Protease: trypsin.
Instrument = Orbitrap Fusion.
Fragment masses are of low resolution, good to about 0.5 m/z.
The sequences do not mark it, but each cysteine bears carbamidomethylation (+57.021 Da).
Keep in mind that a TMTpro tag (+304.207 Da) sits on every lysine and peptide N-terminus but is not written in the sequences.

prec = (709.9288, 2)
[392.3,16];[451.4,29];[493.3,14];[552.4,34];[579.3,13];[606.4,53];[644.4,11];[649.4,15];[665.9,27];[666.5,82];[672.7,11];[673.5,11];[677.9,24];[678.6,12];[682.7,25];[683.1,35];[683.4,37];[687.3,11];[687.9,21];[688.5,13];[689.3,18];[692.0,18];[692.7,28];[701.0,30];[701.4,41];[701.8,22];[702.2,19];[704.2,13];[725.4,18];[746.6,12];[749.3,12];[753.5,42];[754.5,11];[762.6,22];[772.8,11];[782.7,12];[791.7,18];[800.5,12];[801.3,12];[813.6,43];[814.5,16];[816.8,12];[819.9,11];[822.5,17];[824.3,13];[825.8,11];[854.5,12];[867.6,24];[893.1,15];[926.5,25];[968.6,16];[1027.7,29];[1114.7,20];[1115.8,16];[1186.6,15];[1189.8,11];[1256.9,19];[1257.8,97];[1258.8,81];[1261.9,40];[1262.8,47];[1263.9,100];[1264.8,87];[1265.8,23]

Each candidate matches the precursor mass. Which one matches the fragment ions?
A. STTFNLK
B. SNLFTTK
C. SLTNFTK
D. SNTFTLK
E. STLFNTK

It is E, STLFNTK.

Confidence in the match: confident, 99%
Matched peaks:
392.3 → b1+
451.4 → y1+
493.3 → b2+
552.4 → y2+
606.4 → b3+
649.4 → y3-NH3+
666.5 → y3+
701.0 → p-H2O++
753.5 → b4+
754.5 → b4+ isotope
813.6 → y4+
814.5 → y4+ isotope
867.6 → b5+
926.5 → y5+
968.6 → b6+
1027.7 → y6+